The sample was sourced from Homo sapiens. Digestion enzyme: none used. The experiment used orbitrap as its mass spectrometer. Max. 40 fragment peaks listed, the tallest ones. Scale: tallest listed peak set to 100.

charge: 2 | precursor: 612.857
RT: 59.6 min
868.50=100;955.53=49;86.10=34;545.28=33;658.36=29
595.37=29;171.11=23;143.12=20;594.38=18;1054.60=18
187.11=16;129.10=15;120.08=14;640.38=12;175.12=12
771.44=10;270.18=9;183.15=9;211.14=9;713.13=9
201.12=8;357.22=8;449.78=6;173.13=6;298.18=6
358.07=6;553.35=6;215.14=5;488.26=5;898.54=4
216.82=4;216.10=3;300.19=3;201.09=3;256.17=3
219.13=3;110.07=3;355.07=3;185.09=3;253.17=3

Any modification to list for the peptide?
No modification to report.

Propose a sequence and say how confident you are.
AVVSPLLGGQQR - 99%

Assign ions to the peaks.
y1 175.12
y4 488.26
y5 545.28
y6 658.36
y7 771.44
y8 868.50
y9 955.53
y10 1054.60
b2 171.11
b3 270.18
b4 357.22
a2 143.12
int PL-28 183.15
int SP 185.09
int VS 187.11
int PL 211.14
int SPL 298.18
immonium L/I 86.10

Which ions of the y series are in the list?
y1, y4, y5, y6, y7, y8, y9 and y10.